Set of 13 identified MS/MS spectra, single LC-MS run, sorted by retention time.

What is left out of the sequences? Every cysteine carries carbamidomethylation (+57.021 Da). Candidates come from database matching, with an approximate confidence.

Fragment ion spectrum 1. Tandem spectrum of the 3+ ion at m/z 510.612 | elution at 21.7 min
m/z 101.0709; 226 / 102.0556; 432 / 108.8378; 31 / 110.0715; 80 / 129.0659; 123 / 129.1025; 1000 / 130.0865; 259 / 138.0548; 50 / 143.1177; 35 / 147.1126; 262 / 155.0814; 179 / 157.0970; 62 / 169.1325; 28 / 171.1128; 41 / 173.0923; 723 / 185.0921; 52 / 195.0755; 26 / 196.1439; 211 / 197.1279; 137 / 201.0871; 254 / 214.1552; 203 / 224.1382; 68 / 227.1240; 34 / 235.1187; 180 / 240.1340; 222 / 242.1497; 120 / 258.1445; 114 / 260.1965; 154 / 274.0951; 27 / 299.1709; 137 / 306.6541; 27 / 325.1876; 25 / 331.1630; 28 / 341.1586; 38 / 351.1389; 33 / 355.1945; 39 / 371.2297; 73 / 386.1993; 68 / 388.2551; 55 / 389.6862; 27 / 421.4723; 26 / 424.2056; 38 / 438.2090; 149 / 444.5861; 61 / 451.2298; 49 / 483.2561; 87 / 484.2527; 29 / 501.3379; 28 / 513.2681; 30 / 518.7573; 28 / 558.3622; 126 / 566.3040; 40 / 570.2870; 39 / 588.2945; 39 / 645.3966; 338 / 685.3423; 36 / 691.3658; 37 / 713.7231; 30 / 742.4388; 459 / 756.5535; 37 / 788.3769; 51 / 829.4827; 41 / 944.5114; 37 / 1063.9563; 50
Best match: AEEKKDSPSGIQIK
Estimated probability: 0.99
Runners-up: n/a
Chemical formula: C65H112N18O24 | Monoisotopic mass: 1528.8097 Da | Order not fixed by the main ion series: A1-E2, E3-K5
Matched peaks:
m/z 101.0709: imm Q
m/z 102.0556: imm E
m/z 129.1025: y1-H2O
m/z 130.0865: y1-NH3
m/z 147.1126: y1
m/z 173.0923: a2
m/z 201.0871: b2
m/z 240.1340: SGI-H2O internal
m/z 258.1445: SGI internal
m/z 260.1965: y2
m/z 299.1709: GIQ internal
m/z 331.1630: KDS internal
m/z 355.1945: PSGI internal
m/z 371.2297: y3-NH3
m/z 388.2551: y3
m/z 483.2561: PSGIQ internal
m/z 501.3379: y4
m/z 558.3622: y5
m/z 645.3966: y6
m/z 742.4388: y7
m/z 788.3769: b7
m/z 829.4827: y8
m/z 944.5114: y9

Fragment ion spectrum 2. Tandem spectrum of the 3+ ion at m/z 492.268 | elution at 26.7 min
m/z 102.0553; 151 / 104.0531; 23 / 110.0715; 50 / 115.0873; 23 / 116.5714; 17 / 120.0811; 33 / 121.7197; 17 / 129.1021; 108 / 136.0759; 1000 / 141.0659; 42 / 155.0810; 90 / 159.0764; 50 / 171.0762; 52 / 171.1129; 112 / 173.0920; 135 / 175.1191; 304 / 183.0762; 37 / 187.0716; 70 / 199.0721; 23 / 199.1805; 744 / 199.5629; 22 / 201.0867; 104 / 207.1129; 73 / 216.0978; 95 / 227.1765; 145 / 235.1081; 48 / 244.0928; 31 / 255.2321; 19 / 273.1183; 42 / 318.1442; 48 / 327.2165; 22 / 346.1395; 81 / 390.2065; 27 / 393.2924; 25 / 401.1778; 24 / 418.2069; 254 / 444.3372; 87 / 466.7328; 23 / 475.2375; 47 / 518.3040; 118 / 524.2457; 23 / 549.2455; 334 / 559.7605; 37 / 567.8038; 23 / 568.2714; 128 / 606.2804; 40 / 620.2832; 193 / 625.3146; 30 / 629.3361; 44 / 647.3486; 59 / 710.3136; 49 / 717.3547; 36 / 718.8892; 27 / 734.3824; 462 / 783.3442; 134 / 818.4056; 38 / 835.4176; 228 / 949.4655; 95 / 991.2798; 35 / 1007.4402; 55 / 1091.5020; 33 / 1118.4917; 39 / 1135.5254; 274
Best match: ILIGENTSETNRK
Estimated probability: 0.99
Runners-up: n/a
Chemical formula: C61H107N19O23 | Monoisotopic mass: 1473.7787 Da | Order not fixed by the main ion series: G4-E5, T10-K13
Matched peaks:
m/z 102.0553: imm E
m/z 129.1021: y1-H2O
m/z 199.1805: a2
m/z 227.1765: b2
m/z 466.7328: y8-NH3(2+)
m/z 475.2375: y8(2+)
m/z 518.3040: y4
m/z 559.7605: y10-NH3(2+)
m/z 568.2714: y10(2+)
m/z 629.3361: y5-H2O
m/z 647.3486: y5
m/z 717.3547: y6-NH3
m/z 734.3824: y6
m/z 818.4056: y7-NH3
m/z 835.4176: y7
m/z 949.4655: y8
m/z 1118.4917: y10-NH3
m/z 1135.5254: y10
Apparently also in the isolation window: EAYAMGADR, charge 2, m/z 492.22; its peaks: y1 175.1191, b2 201.0867, y4 418.2069, y5 549.2455, y6 620.2832, y7 783.3442

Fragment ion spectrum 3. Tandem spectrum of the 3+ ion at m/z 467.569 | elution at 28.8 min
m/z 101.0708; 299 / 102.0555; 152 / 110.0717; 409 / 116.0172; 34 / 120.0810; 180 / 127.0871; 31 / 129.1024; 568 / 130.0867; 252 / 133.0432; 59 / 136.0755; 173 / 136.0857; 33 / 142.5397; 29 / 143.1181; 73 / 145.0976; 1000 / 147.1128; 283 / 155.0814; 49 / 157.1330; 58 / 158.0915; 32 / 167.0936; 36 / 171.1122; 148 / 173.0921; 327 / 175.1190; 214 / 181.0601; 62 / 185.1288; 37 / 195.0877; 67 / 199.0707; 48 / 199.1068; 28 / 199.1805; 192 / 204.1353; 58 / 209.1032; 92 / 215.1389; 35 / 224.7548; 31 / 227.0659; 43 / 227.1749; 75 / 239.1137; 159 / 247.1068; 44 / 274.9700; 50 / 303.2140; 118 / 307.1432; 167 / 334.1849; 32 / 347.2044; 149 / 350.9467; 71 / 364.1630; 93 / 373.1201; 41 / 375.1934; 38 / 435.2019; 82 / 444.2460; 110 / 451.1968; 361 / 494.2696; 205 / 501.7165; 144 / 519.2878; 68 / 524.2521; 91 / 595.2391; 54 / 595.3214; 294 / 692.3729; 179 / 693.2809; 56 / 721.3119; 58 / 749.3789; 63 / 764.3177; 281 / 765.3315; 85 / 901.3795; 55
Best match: TALLTHAEEAGCK
Estimated probability: 0.99
Runners-up: n/a
Chemical formula: C58H97N17O21S | Monoisotopic mass: 1399.6766 Da | Order not fixed by the main ion series: T1-A2
Matched peaks:
m/z 102.0555: imm E
m/z 110.0717: imm H
m/z 129.1024: y1-H2O
m/z 130.0867: y1-NH3
m/z 133.0432: imm C(cam)
m/z 145.0976: a2
m/z 147.1128: y1
m/z 155.0814: b2-H2O
m/z 157.1330: AL-CO internal
m/z 173.0921: b2
m/z 185.1288: AL internal
m/z 199.1805: LL-CO internal
m/z 209.1032: HA internal
m/z 215.1389: LT internal
m/z 227.1749: LL internal
m/z 239.1137: TH internal
m/z 307.1432: y2
m/z 364.1630: y3
m/z 435.2019: y4
m/z 451.1968: y8(2+)
m/z 501.7165: y9(2+)
m/z 693.2809: y6
m/z 764.3177: y7
m/z 901.3795: y8

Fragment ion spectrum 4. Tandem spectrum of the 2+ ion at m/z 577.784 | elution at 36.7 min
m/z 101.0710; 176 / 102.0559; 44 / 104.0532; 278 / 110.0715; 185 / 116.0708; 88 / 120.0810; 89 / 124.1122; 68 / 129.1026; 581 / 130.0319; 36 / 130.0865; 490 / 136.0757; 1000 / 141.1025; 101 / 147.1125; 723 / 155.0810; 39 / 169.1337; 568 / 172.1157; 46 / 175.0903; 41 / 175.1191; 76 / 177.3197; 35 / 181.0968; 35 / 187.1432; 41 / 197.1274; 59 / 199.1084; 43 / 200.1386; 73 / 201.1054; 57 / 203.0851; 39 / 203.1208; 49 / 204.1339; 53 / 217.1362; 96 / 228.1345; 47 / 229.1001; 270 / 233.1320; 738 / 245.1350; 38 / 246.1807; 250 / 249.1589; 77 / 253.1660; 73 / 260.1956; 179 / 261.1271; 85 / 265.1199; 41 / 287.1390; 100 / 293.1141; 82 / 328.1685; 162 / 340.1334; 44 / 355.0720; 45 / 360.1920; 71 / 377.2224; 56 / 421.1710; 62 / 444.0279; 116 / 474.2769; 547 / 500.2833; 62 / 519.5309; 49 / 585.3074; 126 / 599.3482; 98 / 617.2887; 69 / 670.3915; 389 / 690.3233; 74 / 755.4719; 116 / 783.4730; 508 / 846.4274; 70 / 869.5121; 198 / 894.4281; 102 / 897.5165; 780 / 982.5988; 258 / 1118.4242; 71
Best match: M[Oxidation]LYEQPMVK
Estimated probability: 0.99
Runners-up: n/a
Chemical formula: C51H83N11O15S2 | Monoisotopic mass: 1153.5512 Da | Order not fixed by the main ion series: M1-L2, Y3-Q5
Matched peaks:
m/z 101.0710: imm Q
m/z 102.0559: imm E
m/z 104.0532: imm M
m/z 129.1026: y1-H2O
m/z 130.0865: y1-NH3
m/z 136.0757: imm Y
m/z 147.1125: y1
m/z 197.1274: b2-CH4SO
m/z 233.1320: a2
m/z 246.1807: y2
m/z 261.1271: b2
m/z 328.1685: PMV internal
m/z 360.1920: y3-NH3
m/z 377.2224: y3
m/z 421.1710: YEQ internal
m/z 474.2769: y4
m/z 585.3074: y5-NH3
m/z 617.2887: b5-CH4SO
m/z 894.4281: y7

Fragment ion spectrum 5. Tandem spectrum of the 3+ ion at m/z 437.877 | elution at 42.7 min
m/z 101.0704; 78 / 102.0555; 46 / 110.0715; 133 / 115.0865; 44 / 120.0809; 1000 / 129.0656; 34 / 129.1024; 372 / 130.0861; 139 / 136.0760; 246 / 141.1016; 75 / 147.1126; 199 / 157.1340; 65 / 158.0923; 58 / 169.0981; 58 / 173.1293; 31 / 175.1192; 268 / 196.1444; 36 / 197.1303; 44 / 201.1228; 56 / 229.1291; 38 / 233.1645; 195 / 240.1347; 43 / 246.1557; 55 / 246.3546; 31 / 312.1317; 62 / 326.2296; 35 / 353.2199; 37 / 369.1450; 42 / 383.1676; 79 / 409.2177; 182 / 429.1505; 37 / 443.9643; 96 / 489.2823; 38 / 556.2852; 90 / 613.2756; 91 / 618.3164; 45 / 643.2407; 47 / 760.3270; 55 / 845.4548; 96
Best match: SSHAMEIFYAR
Estimated probability: 0.99
Runners-up: n/a
Chemical formula: C58H86N16O17S | Monoisotopic mass: 1310.6078 Da | Order not fixed by the main ion series: S1-H3, M5-E6
Matched peaks:
m/z 102.0555: imm E
m/z 110.0715: imm H
m/z 120.0809: imm F
m/z 136.0760: imm Y
m/z 158.0923: y1-NH3
m/z 175.1192: y1
m/z 229.1291: y2-NH3
m/z 246.1557: y2
m/z 312.1317: b3
m/z 383.1676: b4
m/z 409.2177: y3
m/z 556.2852: y4
m/z 643.2407: b6

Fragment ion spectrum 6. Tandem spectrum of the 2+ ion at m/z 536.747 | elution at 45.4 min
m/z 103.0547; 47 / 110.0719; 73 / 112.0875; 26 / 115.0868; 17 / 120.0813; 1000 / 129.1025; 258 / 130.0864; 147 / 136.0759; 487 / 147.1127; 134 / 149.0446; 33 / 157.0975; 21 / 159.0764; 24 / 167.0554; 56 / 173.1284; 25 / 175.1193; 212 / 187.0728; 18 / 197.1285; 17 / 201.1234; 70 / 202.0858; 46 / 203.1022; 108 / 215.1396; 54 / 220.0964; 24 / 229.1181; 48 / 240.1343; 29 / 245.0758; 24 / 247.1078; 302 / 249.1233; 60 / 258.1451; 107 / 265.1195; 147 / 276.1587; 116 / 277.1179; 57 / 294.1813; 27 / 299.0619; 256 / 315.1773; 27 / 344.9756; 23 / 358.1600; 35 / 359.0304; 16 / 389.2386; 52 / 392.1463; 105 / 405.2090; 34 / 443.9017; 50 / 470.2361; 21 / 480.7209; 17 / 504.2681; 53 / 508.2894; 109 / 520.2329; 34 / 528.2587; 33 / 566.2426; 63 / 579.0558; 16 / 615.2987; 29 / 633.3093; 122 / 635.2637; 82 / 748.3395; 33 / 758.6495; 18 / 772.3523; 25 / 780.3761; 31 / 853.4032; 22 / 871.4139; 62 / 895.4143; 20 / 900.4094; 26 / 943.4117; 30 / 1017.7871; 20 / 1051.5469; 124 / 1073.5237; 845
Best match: EYFEDLEK
Estimated probability: 0.99
Runners-up: n/a
Chemical formula: C49H69N9O18 | Monoisotopic mass: 1071.4761 Da | Order not fixed by the main ion series: E1-Y2
Matched peaks:
m/z 120.0813: imm F
m/z 129.1025: y1-H2O
m/z 130.0864: y1-NH3
m/z 136.0759: imm Y
m/z 147.1127: y1
m/z 258.1451: y2-H2O
m/z 265.1195: a2
m/z 276.1587: y2
m/z 358.1600: EDL internal
m/z 389.2386: y3
m/z 392.1463: FED internal
m/z 504.2681: y4
m/z 615.2987: y5-H2O
m/z 633.3093: y5
m/z 780.3761: y6

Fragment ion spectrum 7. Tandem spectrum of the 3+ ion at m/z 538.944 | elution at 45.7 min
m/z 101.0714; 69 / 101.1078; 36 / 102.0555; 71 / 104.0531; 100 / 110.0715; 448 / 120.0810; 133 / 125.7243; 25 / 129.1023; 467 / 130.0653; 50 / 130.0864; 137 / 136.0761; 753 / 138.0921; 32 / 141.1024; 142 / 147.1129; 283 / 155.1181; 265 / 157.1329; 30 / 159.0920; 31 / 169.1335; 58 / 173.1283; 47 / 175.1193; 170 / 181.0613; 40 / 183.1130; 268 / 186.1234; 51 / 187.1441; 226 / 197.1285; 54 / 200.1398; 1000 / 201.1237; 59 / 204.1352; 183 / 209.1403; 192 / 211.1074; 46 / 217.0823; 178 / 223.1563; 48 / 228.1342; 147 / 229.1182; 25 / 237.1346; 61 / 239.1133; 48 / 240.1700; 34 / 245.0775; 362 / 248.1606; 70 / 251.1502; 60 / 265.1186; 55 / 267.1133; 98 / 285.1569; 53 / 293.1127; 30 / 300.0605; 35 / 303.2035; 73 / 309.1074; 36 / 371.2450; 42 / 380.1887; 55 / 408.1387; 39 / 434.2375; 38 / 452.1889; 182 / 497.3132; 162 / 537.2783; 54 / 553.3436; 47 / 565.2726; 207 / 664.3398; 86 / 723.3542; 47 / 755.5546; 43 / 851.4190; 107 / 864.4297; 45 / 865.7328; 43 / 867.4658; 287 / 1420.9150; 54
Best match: NLDEYIGQEHIVGK
Estimated probability: 0.90
Runners-up: n/a
Chemical formula: C71H111N19O24 | Monoisotopic mass: 1613.8049 Da | Order not fixed by the main ion series: N1-L2, D3-I6, G7-E9, H10-I11
Matched peaks:
m/z 101.0714: imm Q
m/z 101.1078: imm K
m/z 102.0555: imm E
m/z 110.0715: imm H
m/z 129.1023: y1-H2O
m/z 130.0864: y1-NH3
m/z 136.0761: imm Y
m/z 147.1129: y1
m/z 186.1234: y2-H2O
m/z 200.1398: a2
m/z 201.1237: LD-CO internal
m/z 204.1352: y2
m/z 211.1074: b2-NH3
m/z 217.0823: DE-CO internal
m/z 223.1563: HI-CO internal
m/z 228.1342: b2
m/z 229.1182: LD internal
m/z 245.0775: DE internal
m/z 251.1502: HI internal
m/z 265.1186: EY-CO internal
m/z 293.1127: EY internal
m/z 303.2035: y3
m/z 408.1387: DEY internal
m/z 434.2375: y8(2+)
m/z 452.1889: GQEH internal
m/z 553.3436: y5
m/z 867.4658: y8

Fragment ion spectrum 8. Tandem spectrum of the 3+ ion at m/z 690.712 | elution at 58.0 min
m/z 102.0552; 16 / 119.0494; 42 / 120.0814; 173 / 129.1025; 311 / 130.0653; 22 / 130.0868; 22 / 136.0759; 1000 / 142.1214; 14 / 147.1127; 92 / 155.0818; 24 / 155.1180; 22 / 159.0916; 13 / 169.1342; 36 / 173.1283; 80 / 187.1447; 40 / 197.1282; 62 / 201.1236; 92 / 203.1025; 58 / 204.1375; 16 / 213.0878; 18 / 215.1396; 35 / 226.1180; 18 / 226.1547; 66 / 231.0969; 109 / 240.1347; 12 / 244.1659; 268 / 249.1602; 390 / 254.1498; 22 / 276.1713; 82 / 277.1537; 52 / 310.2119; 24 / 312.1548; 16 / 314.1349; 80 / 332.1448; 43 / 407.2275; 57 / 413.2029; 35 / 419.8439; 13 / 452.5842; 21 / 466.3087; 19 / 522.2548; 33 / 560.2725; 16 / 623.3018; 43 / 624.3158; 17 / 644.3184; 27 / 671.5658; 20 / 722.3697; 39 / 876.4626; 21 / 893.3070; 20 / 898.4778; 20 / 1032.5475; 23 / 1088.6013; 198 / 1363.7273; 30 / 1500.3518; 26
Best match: YLTETVFKGPVIVTDYPK
Estimated probability: 0.90
Runners-up: n/a
Chemical formula: C99H152N20O28 | Monoisotopic mass: 2069.1085 Da | Order not fixed by the main ion series: Y1-L2, T3-K8, G9-I12
Matched peaks:
m/z 102.0552: imm E
m/z 120.0814: imm F
m/z 129.1025: y1-H2O
m/z 130.0868: y1-NH3
m/z 136.0759: imm Y
m/z 147.1127: y1
m/z 155.0818: GP internal
m/z 169.1342: PV-CO internal
m/z 173.1283: TV-CO internal
m/z 187.1447: LT-CO internal
m/z 197.1282: PV internal
m/z 201.1236: TV internal
m/z 203.1025: TE-CO internal
m/z 213.0878: TE-H2O internal
m/z 215.1396: LT internal
m/z 226.1547: y2-H2O
m/z 231.0969: TE internal
m/z 244.1659: y2
m/z 249.1602: a2
m/z 254.1498: GPV internal
m/z 276.1713: FK internal
m/z 277.1537: b2
m/z 310.2119: PVI internal
m/z 312.1548: y5(2+)
m/z 314.1349: TET-H2O internal
m/z 332.1448: TET internal
m/z 407.2275: y3
m/z 522.2548: y4
m/z 623.3018: y5
m/z 722.3697: y6
m/z 1088.6013: y10

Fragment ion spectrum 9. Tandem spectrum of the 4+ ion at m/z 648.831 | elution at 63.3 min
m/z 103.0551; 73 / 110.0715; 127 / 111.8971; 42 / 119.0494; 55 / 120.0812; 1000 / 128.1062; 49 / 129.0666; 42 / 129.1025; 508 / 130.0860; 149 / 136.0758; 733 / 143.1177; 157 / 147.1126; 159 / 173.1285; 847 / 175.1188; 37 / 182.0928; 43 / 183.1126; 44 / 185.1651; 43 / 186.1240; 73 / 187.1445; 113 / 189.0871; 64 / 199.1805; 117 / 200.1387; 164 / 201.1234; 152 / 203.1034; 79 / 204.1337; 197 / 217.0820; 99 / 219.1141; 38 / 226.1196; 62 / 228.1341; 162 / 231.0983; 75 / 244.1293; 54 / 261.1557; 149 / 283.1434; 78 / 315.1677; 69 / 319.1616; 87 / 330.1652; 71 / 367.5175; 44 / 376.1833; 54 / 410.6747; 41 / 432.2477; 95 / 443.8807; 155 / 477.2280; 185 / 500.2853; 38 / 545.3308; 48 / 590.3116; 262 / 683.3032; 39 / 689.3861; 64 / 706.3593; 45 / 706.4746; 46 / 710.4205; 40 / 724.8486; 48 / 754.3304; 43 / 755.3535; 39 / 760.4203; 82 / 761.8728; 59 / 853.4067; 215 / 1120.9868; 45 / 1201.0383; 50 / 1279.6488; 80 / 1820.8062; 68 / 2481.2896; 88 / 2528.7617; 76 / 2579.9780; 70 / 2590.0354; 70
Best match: SELEHSAVKNELGQYFAVLTDNK
Estimated probability: 0.99
Runners-up: n/a
Chemical formula: C114H178N30O39 | Monoisotopic mass: 2591.2867 Da | Order not fixed by the main ion series: S1-E2, E4-S6, K9-Q14, Y15-F16
Matched peaks:
m/z 110.0715: imm H
m/z 120.0812: imm F
m/z 129.1025: y1-H2O
m/z 130.0860: y1-NH3
m/z 136.0758: imm Y
m/z 147.1126: y1
m/z 189.0871: a2
m/z 217.0820: b2
m/z 219.1141: FA internal
m/z 244.1293: y2-NH3
m/z 261.1557: y2
m/z 330.1652: b3
m/z 376.1833: y3
m/z 477.2280: y4
m/z 590.3116: y5
m/z 683.3032: b6
m/z 689.3861: y6
m/z 754.3304: b7
m/z 760.4203: y7
m/z 761.8728: b14(2+)
m/z 853.4067: b8

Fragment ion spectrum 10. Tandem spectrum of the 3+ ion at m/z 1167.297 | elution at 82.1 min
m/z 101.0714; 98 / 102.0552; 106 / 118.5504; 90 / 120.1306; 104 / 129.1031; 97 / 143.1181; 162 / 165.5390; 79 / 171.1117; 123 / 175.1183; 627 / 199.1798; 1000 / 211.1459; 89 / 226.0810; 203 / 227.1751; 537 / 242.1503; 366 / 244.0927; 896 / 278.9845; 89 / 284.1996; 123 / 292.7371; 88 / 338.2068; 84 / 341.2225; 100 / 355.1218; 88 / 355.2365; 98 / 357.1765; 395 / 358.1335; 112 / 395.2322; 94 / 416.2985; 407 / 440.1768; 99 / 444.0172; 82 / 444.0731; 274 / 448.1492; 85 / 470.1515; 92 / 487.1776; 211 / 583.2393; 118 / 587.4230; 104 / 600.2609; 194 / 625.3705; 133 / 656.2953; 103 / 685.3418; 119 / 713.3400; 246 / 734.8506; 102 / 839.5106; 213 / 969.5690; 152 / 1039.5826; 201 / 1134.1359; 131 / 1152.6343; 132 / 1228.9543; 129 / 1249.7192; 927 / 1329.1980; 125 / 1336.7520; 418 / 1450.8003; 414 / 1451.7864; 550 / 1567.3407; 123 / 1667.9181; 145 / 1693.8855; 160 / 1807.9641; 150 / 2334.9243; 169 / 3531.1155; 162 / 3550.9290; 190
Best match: IINENEIQLLGIENVDELNSPLAEFYILKR
Estimated probability: 0.90
Runners-up: n/a
Chemical formula: C158H255N39O50 | Monoisotopic mass: 3498.8610 Da | Order not fixed by the main ion series: E4-E6, I7-D16, E17-L18, P21-L22, A23-E24, F25-I27, L28-K29
Matched peaks:
m/z 101.0714: imm Q
m/z 102.0552: imm E
m/z 143.1181: LG-CO internal
m/z 171.1117: LG internal
m/z 175.1183: y1
m/z 199.1798: a2
m/z 226.0810: NE-H2O internal
m/z 227.1751: b2
m/z 242.1503: IQ internal
m/z 244.0927: NE internal
m/z 338.2068: y5-NH3(2+)
m/z 341.2225: b3
m/z 357.1765: INE internal
m/z 358.1335: NEN internal
m/z 416.2985: y3
m/z 440.1768: EFY internal
m/z 487.1776: NENE internal
m/z 625.3705: y10(2+)
m/z 713.3400: b6
m/z 839.5106: y6
m/z 1039.5826: y8
m/z 1249.7192: y10
m/z 1329.1980: y23-NH3(2+)
m/z 1336.7520: y11
m/z 1450.8003: y12
m/z 1693.8855: y29(2+)
m/z 1807.9641: b16

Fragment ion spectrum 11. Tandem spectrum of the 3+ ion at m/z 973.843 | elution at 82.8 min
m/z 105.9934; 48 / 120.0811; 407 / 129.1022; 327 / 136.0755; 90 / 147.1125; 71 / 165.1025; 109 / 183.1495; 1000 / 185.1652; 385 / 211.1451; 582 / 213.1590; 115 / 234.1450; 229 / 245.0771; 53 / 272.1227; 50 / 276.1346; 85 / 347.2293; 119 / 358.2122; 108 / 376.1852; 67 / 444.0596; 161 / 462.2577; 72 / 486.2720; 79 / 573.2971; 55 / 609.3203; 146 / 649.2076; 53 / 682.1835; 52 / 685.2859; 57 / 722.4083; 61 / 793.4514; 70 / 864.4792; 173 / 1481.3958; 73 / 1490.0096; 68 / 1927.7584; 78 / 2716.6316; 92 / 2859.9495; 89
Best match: IVPIFQSTTFKYDTADEVAALFDLSK
Estimated probability: 0.90
Runners-up: n/a
Chemical formula: C136H207N29O42 | Monoisotopic mass: 2918.4953 Da | Order not fixed by the main ion series: I1-V2, P3-V18
Matched peaks:
m/z 120.0811: imm F
m/z 129.1022: y1-H2O
m/z 136.0755: imm Y
m/z 147.1125: y1
m/z 185.1652: a2
m/z 213.1590: b2
m/z 234.1450: y2
m/z 347.2293: y3
m/z 358.2122: PIF internal
m/z 376.1852: LFD internal
m/z 462.2577: y4
m/z 486.2720: PIFQ internal
m/z 609.3203: y5
m/z 722.4083: y6
m/z 793.4514: y7
m/z 864.4792: y8

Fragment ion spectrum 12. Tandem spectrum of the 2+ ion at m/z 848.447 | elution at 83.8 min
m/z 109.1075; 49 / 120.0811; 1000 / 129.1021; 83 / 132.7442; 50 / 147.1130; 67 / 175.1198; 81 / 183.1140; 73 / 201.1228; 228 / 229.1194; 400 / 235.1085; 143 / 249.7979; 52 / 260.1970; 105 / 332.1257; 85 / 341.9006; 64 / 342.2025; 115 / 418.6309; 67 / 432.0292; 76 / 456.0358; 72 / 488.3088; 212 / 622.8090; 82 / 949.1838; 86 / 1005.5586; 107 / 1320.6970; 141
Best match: IDFSDIEFQIDLLK
Estimated probability: 0.90
Runners-up: n/a
Chemical formula: C79H122N16O25 | Monoisotopic mass: 1694.8767 Da | Order not fixed by the main ion series: I1-D2, S4-I6, E7-I10, D11-L12
Matched peaks:
m/z 120.0811: imm F
m/z 129.1021: y1-H2O
m/z 147.1130: y1
m/z 201.1228: a2
m/z 229.1194: b2
m/z 235.1085: FS internal
m/z 260.1970: y2
m/z 342.2025: IDL internal
m/z 488.3088: y4
m/z 1005.5586: y8
m/z 1320.6970: y11

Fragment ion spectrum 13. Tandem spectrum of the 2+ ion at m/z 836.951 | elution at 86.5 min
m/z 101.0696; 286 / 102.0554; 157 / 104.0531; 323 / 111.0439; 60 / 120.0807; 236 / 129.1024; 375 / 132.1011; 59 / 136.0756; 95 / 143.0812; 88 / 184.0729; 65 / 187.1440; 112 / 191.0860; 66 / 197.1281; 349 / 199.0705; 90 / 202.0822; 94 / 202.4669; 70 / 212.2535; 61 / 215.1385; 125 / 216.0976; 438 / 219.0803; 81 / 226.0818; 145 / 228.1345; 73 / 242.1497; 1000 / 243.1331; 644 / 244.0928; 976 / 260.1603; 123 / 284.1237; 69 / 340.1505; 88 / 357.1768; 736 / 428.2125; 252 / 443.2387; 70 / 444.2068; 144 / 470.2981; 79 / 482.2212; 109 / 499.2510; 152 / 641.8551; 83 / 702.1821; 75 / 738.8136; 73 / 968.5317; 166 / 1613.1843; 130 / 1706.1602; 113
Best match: NELAALKDLLNSMQI
Estimated probability: 0.99
Runners-up: n/a
Chemical formula: C72H125N19O24S | Monoisotopic mass: 1671.8866 Da | Order not fixed by the main ion series: N1-E2, L6-L9, L10-S12
Matched peaks:
m/z 101.0696: imm Q
m/z 102.0554: imm E
m/z 104.0531: imm M
m/z 132.1011: y1
m/z 143.0812: AA internal
m/z 184.0729: NS-H2O internal
m/z 191.0860: SM-CO internal
m/z 202.0822: NS internal
m/z 216.0976: a2
m/z 219.0803: SM internal
m/z 226.0818: b2-H2O
m/z 228.1345: LN internal
m/z 242.1497: y2-H2O
m/z 243.1331: y2-NH3
m/z 244.0928: b2
m/z 260.1603: y2
m/z 340.1505: b3-NH3
m/z 357.1768: b3
m/z 428.2125: b4
m/z 470.2981: LKDL internal
m/z 482.2212: b5-NH3
m/z 499.2510: b5
m/z 641.8551: b12(2+)
m/z 968.5317: b9

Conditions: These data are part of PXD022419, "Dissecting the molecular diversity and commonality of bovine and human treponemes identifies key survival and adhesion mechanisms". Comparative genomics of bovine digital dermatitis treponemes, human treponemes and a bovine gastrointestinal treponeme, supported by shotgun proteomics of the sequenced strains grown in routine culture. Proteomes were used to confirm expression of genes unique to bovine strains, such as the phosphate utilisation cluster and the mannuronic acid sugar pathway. Conditions of this sample: material: cell pellet. Digestion enzyme: trypsin. Instrument used: Q Exactive.